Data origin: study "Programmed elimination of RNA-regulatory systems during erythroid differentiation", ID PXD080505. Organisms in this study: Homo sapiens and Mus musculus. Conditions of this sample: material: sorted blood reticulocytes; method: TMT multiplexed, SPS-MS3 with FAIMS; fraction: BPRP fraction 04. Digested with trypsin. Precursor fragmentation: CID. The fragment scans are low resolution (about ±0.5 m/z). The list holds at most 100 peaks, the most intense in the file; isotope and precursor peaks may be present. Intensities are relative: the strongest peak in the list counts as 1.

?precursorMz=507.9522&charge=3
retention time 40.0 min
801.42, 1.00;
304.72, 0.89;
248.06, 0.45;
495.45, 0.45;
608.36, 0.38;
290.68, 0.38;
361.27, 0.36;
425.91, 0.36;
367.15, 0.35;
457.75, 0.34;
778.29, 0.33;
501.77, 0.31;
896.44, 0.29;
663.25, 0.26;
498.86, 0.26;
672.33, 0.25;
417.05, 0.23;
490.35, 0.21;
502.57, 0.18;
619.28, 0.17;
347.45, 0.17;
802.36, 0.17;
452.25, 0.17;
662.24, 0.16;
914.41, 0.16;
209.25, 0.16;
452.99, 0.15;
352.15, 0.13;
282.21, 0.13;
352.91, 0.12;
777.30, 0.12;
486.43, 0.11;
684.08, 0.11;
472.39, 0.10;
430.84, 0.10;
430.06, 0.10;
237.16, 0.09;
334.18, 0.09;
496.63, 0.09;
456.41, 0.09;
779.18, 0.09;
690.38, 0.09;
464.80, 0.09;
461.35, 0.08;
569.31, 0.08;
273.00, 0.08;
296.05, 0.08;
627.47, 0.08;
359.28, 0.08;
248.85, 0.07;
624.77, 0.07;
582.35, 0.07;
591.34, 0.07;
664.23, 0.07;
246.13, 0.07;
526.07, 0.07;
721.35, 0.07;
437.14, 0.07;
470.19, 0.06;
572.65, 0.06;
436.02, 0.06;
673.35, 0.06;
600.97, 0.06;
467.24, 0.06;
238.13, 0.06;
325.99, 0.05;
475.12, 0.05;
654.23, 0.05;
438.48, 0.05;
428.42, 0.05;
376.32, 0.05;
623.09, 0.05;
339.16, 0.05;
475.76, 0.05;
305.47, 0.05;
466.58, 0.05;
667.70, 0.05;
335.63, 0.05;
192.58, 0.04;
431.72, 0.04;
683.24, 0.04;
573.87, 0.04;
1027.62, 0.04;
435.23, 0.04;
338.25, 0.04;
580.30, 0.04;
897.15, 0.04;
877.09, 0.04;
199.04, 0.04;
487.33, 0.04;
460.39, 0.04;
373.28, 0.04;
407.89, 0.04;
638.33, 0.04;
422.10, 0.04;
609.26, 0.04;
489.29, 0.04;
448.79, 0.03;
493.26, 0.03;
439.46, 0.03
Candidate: (+229.16)-HQLLE(-18.01)AEMLAR
How sure: 0.80
Other possibilities: (+229.16)-HQLLEAE(-18.01)MLAR - 0.05
From protein: Spectrin alpha chain, erythrocytic 1 (Spta1, P08032)
Ions assigned for the leading candidate: 246.13 -> y2; 248.06 -> b2^2+; 304.72 -> b3^2+; 359.28 -> y3; 361.27 -> b4^2+; 367.15 -> b1; 417.05 -> b5^2+; 452.25 -> b6^2+; 457.75 -> y8^2+; 467.24 -> a2; 490.35 -> y4; 495.45 -> b2; 496.63 -> b2 isotope; 582.35 -> b8^2+; 608.36 -> b3; 609.26 -> b3 isotope; 619.28 -> y5; 690.38 -> y6; 721.35 -> b4; 801.42 -> y7; 802.36 -> y7 isotope; 914.41 -> y8; 1027.62 -> y9